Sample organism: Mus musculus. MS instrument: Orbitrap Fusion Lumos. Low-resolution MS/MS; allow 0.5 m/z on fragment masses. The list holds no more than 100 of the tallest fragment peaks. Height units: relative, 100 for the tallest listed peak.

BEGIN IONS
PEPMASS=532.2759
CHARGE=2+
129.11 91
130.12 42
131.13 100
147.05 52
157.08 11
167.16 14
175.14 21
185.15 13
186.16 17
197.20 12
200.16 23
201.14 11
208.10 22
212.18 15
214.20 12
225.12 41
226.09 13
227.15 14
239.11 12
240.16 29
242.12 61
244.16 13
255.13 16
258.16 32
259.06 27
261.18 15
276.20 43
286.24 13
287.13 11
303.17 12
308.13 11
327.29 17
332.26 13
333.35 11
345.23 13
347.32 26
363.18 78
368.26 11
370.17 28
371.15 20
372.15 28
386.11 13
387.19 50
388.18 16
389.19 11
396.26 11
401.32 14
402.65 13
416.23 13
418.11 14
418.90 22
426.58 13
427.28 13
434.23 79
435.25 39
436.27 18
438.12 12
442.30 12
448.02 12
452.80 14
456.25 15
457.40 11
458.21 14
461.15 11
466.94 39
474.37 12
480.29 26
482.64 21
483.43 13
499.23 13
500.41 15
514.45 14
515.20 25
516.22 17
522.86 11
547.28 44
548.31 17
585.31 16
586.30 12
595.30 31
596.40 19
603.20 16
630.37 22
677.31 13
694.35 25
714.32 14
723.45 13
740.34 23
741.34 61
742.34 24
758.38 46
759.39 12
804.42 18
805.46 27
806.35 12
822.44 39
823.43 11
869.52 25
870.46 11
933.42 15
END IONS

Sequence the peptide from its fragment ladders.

The uncharged mass of the precursor at m/z 532.2759 (2+) is 1062.537 Da.

For the y series, read from the C-terminus and start from water plus a proton (19.018):
y1 147.05: +128.03 = K/Q
y2 276.20: +129.15 = E
y3 363.18: +86.98 = S
y4 434.23: +71.05 = A
y5 547.28: +113.05 = L/I
y6 694.35: +147.07 = a gap consistent with F, or M(+15.99)
y7 822.44: +128.09 = K/Q
Last y -> MH+ (whole peptide): 241.10 = a gap that fits K/Q + L/I (order open)

Reading from the N-terminal end, the b series starts at a proton (1.007):
b2 242.12: +241.11 = a gap that fits K/Q + L/I (order open)
b3 370.17: +128.05 = K/Q
b5 630.37: +260.20 = a gap that fits E + M, or F + L/I, or L/I + M(+15.99), or P + Y (order open)

That gives <gap 241.11>(K/Q)<gap 147.07>LASE(K/Q); these steps do not settle the rest. L is written for L/I.

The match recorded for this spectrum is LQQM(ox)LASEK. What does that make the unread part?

Gap 241.11 -> LQ (241.143)
Gap 147.07 -> M(ox) (147.035)
Calculated mass 1062.538 Da; observed 1062.537 Da.

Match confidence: confident
Peak identities: 147.05 -> y1, 276.20 -> y2, 363.18 -> y3, 434.23 -> y4, 547.28 -> y5, 694.35 -> y6, 822.44 -> y7, 242.12 -> b2, 370.17 -> b3, 630.37 -> b5, 129.11 -> y1-18, 258.16 -> y2-18, 416.23 -> y4-18, 677.31 -> y6-17, 804.42 -> y7-18, 933.42 -> y8-17, 225.12 -> b2-17, 499.23 -> b4-18, 214.20 -> a2, 548.31 -> y5 iso1, 823.43 -> y7 iso1